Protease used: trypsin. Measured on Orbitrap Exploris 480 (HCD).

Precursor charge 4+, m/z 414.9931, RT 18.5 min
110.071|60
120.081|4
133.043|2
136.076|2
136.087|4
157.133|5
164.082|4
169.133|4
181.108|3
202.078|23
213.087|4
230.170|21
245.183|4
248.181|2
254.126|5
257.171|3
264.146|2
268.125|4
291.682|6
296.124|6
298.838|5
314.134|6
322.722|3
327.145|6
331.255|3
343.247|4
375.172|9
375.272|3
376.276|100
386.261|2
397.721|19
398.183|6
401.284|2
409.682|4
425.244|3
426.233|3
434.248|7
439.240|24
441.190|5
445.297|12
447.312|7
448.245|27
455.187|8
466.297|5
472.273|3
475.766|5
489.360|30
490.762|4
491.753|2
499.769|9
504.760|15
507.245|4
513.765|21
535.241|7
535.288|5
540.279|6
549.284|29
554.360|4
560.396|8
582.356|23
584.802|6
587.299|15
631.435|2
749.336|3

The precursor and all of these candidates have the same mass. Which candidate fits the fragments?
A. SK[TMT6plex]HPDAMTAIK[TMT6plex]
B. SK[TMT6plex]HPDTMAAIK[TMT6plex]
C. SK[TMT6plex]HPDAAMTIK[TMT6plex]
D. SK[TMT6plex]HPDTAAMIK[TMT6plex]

(B)

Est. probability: 0.99
Annotation:
376.276 y1 +K[TMT6plex]
489.360 y2 +I
245.183 y2^2
560.396 y3 +A
631.435 y4 +A
445.297 b2 +SK[TMT6plex]
582.356 b3 +H
291.682 b3^2
397.721 b5^2 +PD
448.245 b6^2 +T
513.765 b7^2 +M
549.284 b8^2 +A
584.802 b9^2 +A
439.240 b6-H2O^2
504.760 b7-H2O^2
540.279 b8-H2O^2
554.360 a3
213.087 internal PD
296.124 internal PDT-H2O
314.134 internal PDT
375.172 internal TMAA
110.071 imm(H)
230.170 tag ion